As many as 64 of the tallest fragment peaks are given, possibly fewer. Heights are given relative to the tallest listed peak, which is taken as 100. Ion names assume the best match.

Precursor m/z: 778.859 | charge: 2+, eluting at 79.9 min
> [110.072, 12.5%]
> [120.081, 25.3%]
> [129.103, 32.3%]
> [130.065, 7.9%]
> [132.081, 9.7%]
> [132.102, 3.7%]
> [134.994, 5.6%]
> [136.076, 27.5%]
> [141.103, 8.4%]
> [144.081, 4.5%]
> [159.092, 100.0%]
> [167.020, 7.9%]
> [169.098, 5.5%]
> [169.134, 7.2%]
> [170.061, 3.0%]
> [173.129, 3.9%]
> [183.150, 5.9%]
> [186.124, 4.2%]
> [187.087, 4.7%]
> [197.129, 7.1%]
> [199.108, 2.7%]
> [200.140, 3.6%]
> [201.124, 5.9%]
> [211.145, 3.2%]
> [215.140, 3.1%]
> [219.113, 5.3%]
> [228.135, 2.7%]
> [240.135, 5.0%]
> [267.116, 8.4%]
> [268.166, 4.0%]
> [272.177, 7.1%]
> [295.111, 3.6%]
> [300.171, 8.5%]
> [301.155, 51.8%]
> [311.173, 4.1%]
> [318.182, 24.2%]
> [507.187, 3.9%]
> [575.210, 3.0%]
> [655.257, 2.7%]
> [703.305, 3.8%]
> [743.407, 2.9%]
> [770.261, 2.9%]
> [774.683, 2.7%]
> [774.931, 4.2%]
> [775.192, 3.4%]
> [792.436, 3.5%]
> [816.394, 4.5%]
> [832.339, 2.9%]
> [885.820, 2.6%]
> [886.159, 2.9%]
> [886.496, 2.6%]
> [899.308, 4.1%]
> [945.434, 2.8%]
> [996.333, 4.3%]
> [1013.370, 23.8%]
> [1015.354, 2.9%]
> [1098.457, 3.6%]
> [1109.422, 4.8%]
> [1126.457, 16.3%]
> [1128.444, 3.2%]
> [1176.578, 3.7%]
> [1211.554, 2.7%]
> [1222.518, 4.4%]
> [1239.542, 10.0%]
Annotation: y1 = 132.102, y2 = 318.182, b2 = 295.111, b5 = 655.257, b8 = 1013.370, b8²⁺ = 507.187, b9 = 1126.457, b10 = 1239.542, y2-H2O = 300.171, b8-NH3 = 996.333, b9-NH3 = 1109.422, b10-NH3 = 1222.518, a2 = 267.116, a9 = 1098.457, NI-CO internal = 200.140, NI internal = 228.135, Y immonium = 136.076, W immonium = 159.092
Leading candidate: YMEKCDENILWL - 99%
Calculated monoisotopic mass: 1555.7051 Da; Share of listed intensity explained: 45%; Backbone bonds with an ion: 6 of 11; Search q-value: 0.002; Protein: Pyruvate kinase PKM (PKM, P14618); Position in protein: 148-159; Organism: Homo sapiens; Stretches of unproven order: Y1-M2, E3-C5, D6-N8

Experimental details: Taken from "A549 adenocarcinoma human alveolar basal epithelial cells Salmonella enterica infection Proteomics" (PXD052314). The study covers Escherichia coli and Homo sapiens. Conditions of this sample: strain: A549; material: cells. The spectra come from peptides that were not subjected to protease digestion. Spectra from Orbitrap Exploris 480, fragmentation method HCD.